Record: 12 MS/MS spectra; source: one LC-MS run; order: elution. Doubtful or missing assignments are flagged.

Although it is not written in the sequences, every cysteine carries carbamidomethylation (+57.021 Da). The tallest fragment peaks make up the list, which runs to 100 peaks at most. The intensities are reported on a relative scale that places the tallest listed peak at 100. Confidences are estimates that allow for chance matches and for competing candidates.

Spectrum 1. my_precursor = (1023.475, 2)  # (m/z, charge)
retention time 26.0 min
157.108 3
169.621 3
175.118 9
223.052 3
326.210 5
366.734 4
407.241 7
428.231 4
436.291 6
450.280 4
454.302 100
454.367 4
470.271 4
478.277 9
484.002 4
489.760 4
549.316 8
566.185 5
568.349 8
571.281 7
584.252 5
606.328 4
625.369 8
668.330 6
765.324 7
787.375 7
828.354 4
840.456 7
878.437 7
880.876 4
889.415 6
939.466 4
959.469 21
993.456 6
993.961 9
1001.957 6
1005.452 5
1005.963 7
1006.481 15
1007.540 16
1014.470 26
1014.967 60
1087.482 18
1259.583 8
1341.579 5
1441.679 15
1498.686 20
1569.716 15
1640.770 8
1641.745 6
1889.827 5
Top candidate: RPYGSPEGQDTMTHNSLR
Probability correct: 60%
Other possibilities: none found
Marked peaks: {"1014.967": "parent-NH3^2", "1014.470": "parent-H2O^2", "959.469": "y8", "1087.482": "b10", "175.118": "y1", "1259.583": "y11", "787.375": "b7", "1889.827": "y17", "157.108": "y1-H2O"}

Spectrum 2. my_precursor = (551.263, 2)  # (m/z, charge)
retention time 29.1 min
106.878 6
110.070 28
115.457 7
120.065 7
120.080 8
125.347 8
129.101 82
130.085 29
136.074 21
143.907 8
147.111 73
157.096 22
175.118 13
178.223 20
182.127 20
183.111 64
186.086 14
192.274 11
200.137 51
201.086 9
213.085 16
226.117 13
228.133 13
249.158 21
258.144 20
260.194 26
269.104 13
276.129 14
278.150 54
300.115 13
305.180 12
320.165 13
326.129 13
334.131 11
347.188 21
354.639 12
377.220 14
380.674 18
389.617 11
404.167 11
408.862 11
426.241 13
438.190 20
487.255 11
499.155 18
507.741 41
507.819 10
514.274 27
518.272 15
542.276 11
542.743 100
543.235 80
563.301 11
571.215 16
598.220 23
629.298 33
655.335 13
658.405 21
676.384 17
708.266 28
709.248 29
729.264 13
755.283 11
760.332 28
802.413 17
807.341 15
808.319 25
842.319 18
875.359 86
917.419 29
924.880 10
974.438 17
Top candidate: SPDFHEEIK
Probability correct: 99%
Other possibilities: none found
Modified residues: none | Molecular formula: C49H72N12O17 | Share of listed intensity explained: 30% | Taxon: Homo sapiens
Marked peaks: {"542.743": "parent-NH3^2", "129.101": "y1-H2O", "147.111": "y1", "507.741": "y8^2", "917.419": "y7", "130.085": "y1-NH3", "110.070": "imm. H", "260.194": "y2", "157.096": "a2", "842.319": "b7", "518.272": "y4", "300.115": "b3", "655.335": "y5", "120.080": "imm. F"}

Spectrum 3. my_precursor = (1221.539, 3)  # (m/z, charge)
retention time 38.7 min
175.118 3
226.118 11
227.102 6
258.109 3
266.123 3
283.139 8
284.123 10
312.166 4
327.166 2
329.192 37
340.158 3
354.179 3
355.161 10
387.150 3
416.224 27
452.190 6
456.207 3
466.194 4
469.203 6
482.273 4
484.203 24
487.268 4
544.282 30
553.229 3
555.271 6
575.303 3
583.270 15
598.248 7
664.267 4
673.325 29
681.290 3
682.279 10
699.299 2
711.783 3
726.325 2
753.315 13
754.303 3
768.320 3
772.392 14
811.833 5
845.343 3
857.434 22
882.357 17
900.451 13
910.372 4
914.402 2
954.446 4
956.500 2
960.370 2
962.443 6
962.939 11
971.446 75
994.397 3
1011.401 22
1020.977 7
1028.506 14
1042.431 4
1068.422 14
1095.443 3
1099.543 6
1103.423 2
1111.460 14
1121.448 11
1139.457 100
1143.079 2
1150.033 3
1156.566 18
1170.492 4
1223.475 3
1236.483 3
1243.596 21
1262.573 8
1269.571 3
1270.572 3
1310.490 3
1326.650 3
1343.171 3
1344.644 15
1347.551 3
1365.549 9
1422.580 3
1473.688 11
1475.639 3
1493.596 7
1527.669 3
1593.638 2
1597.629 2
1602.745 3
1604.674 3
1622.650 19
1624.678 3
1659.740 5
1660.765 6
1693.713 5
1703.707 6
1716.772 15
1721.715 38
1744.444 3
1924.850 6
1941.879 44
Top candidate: GAHGETEAEEGAPEGAEVPQGGEETSGAQQVEGASPGR
Probability correct: 99%
Other possibilities: none found
Modified residues: none | Molecular formula: C147H228N46O64 | Share of listed intensity explained: 85% | Taxon: Homo sapiens
Marked peaks: {"1139.457": "b12", "971.446": "y20^2", "1941.879": "y20", "1721.715": "b18", "329.192": "y3", "544.282": "y6", "673.325": "y7", "416.224": "y4", "484.203": "internal PEGAE", "1011.401": "b10", "1243.596": "y13", "1622.650": "b17", "1156.566": "y12", "882.357": "b9", "1344.644": "y14", "1716.772": "y18", "583.270": "internal PEGAEV", "772.392": "y8", "1028.506": "y10", "1068.422": "b11", "1111.460": "a12", "900.451": "y9", "753.315": "b8", "1121.448": "b12-H2O", "962.939": "y20-NH3^2", "226.118": "internal PQ", "1473.688": "y15", "284.123": "internal PEG", "355.161": "internal EGAP", "682.279": "b7", "1365.549": "b14", "1262.573": "y26^2", "283.139": "internal PQG", "1493.596": "b16", "598.248": "internal PQGGEE", "1020.977": "y21^2", "227.102": "internal PE", "469.203": "internal PQGGE", "962.443": "y20-H2O^2", "1703.707": "b18-H2O", "1924.850": "y20-NH3", "1099.543": "y11", "452.190": "b5", "1659.740": "y17", "811.833": "b17^2", "487.268": "y5", "664.267": "b7-H2O", "312.166": "y3-NH3", "553.229": "b6", "1602.745": "y16", "711.783": "b15^2", "175.118": "y1", "1347.551": "b14-H2O", "387.150": "internal AEEG", "340.158": "internal PQGG", "258.109": "internal EGA", "1422.580": "b15", "1326.650": "y14-H2O", "266.123": "b3", "914.402": "y19-NH3^2"}

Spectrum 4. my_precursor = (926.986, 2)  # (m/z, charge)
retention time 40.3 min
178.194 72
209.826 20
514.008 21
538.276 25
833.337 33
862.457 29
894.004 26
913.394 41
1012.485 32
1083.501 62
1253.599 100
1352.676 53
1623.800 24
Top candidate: KTTGLVGLAVCNTPHER
Probability correct: 90%
Other possibilities: none found
Modified residues: only the fixed ones | Molecular formula: C78H133N25O25S | Share of listed intensity explained: 57% | Taxon: Homo sapiens
Marked peaks: {"1253.599": "y11", "1083.501": "y9", "1352.676": "y12", "913.394": "y7", "538.276": "y4", "1623.800": "y15"}

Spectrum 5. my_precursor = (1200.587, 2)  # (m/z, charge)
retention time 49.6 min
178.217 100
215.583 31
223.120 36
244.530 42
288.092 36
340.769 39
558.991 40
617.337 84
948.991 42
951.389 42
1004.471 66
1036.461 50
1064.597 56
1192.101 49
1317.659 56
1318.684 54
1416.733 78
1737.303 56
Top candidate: TTACYHHLVLTVGGSADSQNLR
Probability correct: 60%
Other possibilities: none found
Marked peaks: {"617.337": "y5", "1416.733": "y14", "1004.471": "y10", "1317.659": "y13"}

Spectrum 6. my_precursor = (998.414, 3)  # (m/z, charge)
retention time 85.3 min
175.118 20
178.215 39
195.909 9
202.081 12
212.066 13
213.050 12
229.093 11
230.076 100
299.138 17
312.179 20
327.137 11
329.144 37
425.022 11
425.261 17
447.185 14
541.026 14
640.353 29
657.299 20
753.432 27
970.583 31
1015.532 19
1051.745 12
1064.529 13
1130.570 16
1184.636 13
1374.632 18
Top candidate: DNVYYYDEEGGGEEDQDFDLSQLHR
Probability correct: 90%
Other possibilities: none found
Modified residues: none | Molecular formula: C128H177N33O51 | Share of listed intensity explained: 58% | Taxon: Homo sapiens
Marked peaks: {"230.076": "b2", "329.144": "b3", "640.353": "y5", "753.432": "y6", "312.179": "y2", "175.118": "y1", "1015.532": "y8", "425.261": "y3", "1130.570": "y9", "212.066": "b2-H2O", "202.081": "a2", "213.050": "b2-NH3"}

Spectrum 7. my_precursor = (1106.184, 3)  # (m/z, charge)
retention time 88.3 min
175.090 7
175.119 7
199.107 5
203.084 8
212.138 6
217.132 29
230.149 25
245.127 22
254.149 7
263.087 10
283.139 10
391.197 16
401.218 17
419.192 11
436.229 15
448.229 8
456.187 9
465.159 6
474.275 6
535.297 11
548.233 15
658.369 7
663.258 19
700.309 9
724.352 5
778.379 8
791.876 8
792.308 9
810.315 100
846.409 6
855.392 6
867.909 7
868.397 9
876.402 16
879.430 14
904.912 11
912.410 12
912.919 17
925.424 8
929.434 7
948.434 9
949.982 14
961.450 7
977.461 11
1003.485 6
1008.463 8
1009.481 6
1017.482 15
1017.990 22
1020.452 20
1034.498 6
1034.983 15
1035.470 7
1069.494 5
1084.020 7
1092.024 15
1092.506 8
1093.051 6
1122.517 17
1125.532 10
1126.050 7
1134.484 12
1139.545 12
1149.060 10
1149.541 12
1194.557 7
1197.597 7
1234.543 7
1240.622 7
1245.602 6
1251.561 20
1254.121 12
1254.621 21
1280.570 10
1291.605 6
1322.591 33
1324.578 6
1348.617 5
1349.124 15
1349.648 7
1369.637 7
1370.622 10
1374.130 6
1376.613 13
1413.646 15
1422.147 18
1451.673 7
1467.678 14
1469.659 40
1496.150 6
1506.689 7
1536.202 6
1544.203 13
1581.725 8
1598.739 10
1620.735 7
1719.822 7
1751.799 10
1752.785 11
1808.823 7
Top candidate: TKPFPWGDGNHTLFHNPHVNPLPTGYEDE
Probability correct: 90%
Other possibilities: none found
Modified residues: none | Molecular formula: C152H210N40O45 | Share of listed intensity explained: 39% | Taxon: Homo sapiens
Marked peaks: {"810.315": "y7", "230.149": "b2", "1254.621": "b22^2+i", "1020.452": "y9", "663.258": "internal PTGYED", "1422.147": "y25^2", "1413.646": "y25-NH3^2", "1092.024": "b19^2", "548.233": "internal PTGYE", "1467.678": "y13", "1544.203": "y27^2", "1134.484": "y10", "912.410": "b8-NH3", "1254.121": "b22^2", "419.192": "internal PTGY", "1149.060": "b20^2", "1370.622": "y12", "263.087": "y2", "1280.570": "y23^2", "792.308": "y7-H2O", "700.309": "internal PFPWGD", "456.187": "internal PWGD", "448.229": "internal NPHV", "1581.725": "y14", "925.424": "b16^2", "1197.597": "b21^2", "1194.557": "y21^2", "658.369": "internal PHVNPL", "929.434": "b8", "212.138": "b2-H2O", "1245.602": "b22-NH3^2", "474.275": "b4", "465.159": "internal GYED"}

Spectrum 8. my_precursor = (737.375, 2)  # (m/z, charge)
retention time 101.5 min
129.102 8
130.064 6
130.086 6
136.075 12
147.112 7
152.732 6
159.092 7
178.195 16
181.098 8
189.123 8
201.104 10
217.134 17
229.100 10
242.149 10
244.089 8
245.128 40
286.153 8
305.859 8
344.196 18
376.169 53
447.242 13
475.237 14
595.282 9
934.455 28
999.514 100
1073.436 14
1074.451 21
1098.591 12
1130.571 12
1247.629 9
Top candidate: MPFVPTNYYTLK
Probability correct: 90%
Other possibilities: none found
Modified residues: none | Molecular formula: C71H104N14O18S | Share of listed intensity explained: 64% | Taxon: Homo sapiens
Marked peaks: {"999.514": "y8", "376.169": "b3", "245.128": "internal PF", "344.196": "internal PFV", "217.134": "internal PF-CO", "475.237": "b4", "447.242": "a4", "1098.591": "y9", "136.075": "imm. Y", "229.100": "b2", "201.104": "a2", "129.102": "y1-H2O", "147.112": "y1", "130.086": "y1-NH3"}

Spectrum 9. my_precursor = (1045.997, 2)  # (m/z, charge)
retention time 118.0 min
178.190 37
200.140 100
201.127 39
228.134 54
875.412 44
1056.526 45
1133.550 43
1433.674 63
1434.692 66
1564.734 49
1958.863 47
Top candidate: NIADLMTQAGVEELESENK
Probability correct: 60%
Other possibilities: none found
Marked peaks: {"200.140": "a2", "1433.674": "y13", "228.134": "b2", "1564.734": "y14", "1133.550": "y10"}

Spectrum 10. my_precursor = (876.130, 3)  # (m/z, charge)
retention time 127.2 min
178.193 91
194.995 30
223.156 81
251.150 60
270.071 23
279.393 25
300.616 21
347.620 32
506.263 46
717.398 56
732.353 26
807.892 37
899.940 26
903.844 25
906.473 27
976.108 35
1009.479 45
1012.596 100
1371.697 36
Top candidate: HISCPLLILHAEDDPVVPFQLGR
Probability correct: 60%
Other possibilities: none found
Marked peaks: {"1012.596": "y9", "223.156": "a2", "251.150": "b2", "717.398": "y6", "807.892": "b14^2", "1371.697": "y12"}

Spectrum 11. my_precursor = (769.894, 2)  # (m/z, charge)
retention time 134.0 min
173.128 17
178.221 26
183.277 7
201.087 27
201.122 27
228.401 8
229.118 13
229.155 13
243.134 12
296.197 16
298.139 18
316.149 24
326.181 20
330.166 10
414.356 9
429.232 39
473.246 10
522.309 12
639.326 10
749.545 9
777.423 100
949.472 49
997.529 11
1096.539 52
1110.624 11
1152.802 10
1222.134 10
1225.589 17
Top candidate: LSLEFGDPASSLFR
Probability correct: 90%
Other possibilities: none found
Modified residues: none | Molecular formula: C70H107N17O22 | Share of listed intensity explained: 53% | Taxon: Homo sapiens
Marked peaks: {"777.423": "y7", "1096.539": "y10", "949.472": "y9", "201.122": "b2", "1225.589": "y11", "173.128": "a2", "296.197": "b3-H2O", "243.134": "internal LE", "522.309": "y4", "330.166": "internal SLE"}

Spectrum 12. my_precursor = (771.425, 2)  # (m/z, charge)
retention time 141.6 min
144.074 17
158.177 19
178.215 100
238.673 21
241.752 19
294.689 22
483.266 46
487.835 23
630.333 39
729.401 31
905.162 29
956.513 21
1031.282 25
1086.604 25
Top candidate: LFDPINLVFPPGGR
Probability correct: 90%
Other possibilities: none found
Modified residues: none | Molecular formula: C74H112N18O18 | Share of listed intensity explained: 31% | Taxon: Homo sapiens
Marked peaks: {"483.266": "y5", "630.333": "y6", "729.401": "y7", "956.513": "y9"}

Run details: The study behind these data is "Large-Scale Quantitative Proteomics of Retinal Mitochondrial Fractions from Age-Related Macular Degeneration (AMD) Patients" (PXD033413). Organism: Homo sapiens. Sample details: material: retinal pigment epithelium, organelle-enriched fraction; clinical group: early AMD (Minnesota Grading System stage 2). Proteins were cut into peptides with trypsin. Measurements were performed with Orbitrap Fusion Lumos as the instrument.